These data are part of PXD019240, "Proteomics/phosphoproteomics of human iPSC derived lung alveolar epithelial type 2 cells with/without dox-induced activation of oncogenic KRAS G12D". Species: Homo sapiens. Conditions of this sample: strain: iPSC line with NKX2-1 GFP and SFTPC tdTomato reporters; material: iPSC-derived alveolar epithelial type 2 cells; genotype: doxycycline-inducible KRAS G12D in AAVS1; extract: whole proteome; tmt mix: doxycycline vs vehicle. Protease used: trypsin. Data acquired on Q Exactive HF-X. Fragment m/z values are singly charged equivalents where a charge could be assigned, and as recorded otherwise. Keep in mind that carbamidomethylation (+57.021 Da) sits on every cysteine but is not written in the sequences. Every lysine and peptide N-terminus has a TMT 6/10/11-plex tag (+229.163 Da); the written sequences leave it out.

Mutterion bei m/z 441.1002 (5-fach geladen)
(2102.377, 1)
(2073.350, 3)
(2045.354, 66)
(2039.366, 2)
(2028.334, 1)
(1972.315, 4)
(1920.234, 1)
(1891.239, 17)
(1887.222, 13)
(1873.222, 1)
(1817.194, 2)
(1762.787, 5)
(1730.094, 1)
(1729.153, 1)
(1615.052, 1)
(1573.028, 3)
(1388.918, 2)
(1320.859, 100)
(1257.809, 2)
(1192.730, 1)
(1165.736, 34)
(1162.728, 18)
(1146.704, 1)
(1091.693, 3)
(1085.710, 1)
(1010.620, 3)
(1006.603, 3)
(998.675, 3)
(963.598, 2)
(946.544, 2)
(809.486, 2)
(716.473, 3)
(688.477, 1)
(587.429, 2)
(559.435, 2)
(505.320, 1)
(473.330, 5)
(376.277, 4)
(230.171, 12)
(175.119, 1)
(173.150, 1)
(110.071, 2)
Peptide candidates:
  KATKSPAKPK (0.90)
Elemental formula: C87[13C]20H186N19[15N]5O23
Calculated mass: 2200.4645 Da
Error: +0.0 ppm
Organism: Homo sapiens
Neutral mass: 2200.465 Da
Stretches of unproven order: A2-K4, P6-K8
Fragment assignments: whole tag at 230.171; y1 at 376.277; y2 at 473.330; a1 at 559.435; b1 at 587.429; y5 at 998.675; y6 at 1085.710; y9 at 1615.052; b8 at 1729.153